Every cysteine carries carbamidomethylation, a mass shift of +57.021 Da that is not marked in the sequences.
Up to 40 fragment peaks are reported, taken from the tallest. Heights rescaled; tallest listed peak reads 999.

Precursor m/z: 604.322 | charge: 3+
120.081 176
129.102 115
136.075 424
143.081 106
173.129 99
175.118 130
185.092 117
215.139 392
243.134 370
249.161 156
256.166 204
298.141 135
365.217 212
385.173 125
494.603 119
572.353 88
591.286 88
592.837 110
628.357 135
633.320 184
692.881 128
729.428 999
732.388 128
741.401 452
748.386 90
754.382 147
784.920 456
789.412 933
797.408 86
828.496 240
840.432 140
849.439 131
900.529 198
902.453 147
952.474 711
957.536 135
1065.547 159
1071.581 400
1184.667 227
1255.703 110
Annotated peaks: y1 = 175.118, internal SP = 185.092, a2 = 215.139, b2 = 243.134, internal PEA = 298.141, y6²⁺ = 365.217, internal SPEA = 385.173, y13³⁺ = 494.603, y10²⁺ = 592.837, y11²⁺ = 628.357, y12²⁺ = 692.881, y6 = 729.428, y13²⁺ = 741.401, y14²⁺ = 784.920, y7 = 828.496, y15-H2O²⁺ = 840.432, y15²⁺ = 849.439, y8 = 957.536, y9 = 1071.581, y10 = 1184.667, y11 = 1255.703
Top hit: IESPEALNEVPTKVER
Confidence: near certain
Alternative assignments: none
Modified residues: none
Molecular formula: C78H131N21O28
Calculated mass: 1809.9472 Da
Explained intensity: 55%
Backbone bonds with an ion: 11 of 15
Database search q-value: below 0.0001
Species: Toxoplasma gondii
Measured neutral mass: 1809.944 Da
Likely also present: AALYGVDISGNK (2+), giving b2 = 143.081, b3 = 256.166, y6 = 633.320, y7 = 732.388, y8 = 789.412, y9 = 952.474

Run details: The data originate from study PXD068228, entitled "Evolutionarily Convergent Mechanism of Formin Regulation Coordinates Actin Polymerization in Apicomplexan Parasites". The sample was prepared from Toxoplasma gondii ME49. Bead-bound proteins boiled in reducing buffer, partly separated on 12% Bis-Tris gel, Coomassie-stained, excised, reduced, alkylated, trypsin-digested in gel; 2 h C18 nanoLC on Orbitrap Eclipse, data-dependent HCD MS2. Sample details: strain: ME49; extract: in-gel tryptic digest. Proteolytic enzyme: trypsin. Mass spectrometer: Orbitrap Eclipse.